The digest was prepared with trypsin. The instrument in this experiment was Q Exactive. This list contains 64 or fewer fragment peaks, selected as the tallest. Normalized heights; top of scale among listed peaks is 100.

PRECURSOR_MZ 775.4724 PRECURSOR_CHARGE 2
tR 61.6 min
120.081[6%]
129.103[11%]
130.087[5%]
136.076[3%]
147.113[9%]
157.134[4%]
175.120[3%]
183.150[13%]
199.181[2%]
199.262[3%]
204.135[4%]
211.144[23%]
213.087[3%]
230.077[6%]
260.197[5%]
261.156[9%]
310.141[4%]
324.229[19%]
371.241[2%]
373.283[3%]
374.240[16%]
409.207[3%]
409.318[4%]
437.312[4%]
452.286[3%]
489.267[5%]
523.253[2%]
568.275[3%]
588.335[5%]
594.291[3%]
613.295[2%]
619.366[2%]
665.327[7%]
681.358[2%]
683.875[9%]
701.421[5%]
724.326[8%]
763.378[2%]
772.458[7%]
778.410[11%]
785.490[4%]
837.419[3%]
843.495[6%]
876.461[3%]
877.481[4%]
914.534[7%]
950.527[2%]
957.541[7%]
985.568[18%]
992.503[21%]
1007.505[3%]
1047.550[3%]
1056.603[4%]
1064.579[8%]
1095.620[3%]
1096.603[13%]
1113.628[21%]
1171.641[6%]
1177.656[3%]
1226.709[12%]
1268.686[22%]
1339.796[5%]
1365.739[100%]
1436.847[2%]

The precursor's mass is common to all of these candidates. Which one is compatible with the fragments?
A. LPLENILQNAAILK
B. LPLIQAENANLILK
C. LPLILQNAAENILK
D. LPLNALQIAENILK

The answer is B, LPLIQAENANLILK. Matching b and y ions: 9 for A, 16 for B, 11 for C and 9 for D.

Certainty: 99%
Fragment matches:
b2 211.144
y10 1113.628
b3 324.229
y9 985.568
y10-NH3 1096.603
a2 183.150
y11 1226.709
y1-H2O 129.103
y1 147.113
b10 1064.579
y8 914.534
y2 260.197
y1-NH3 130.087
y12 1339.796
a4 409.318
y7 785.490
b4 437.312
int PLIQ 452.286
y10-H2O 1095.620
y3 373.283
b10-NH3 1047.550
b11 1177.656
y13 1436.847
b9 950.527
Likely also present: AIPPDVNAAIVDLGGK, 2+, precursor 775.43. Ions: y2 204.135, y3 261.156, y4 374.240, y5 489.267, y6 588.335, y7 701.421, y8 772.458, b8 778.410, y9 843.495, y10 957.541, y11 1056.603, y12 1171.641, y13 1268.686, y14 1365.739